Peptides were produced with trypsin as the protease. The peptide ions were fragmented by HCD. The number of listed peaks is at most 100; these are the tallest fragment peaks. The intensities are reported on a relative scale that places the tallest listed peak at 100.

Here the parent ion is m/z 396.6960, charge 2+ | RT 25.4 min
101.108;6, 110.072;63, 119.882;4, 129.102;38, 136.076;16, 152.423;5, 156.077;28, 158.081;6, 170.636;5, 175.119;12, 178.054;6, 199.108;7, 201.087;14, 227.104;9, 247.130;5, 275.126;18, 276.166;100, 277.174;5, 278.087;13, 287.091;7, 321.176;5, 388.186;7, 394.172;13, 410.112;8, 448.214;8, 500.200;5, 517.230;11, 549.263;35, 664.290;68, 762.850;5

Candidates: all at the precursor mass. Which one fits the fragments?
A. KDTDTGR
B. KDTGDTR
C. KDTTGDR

The answer is B.

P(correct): 0.99
Ion assignments: y_1 (175.119), y_2 (276.166), y_4 (448.214), y_5 (549.263), y_6 (664.290), b_5 (517.230), b_2-NH3 (227.104), b_5-NH3 (500.200), a_1 (101.108), p-NH3 2+ (388.186)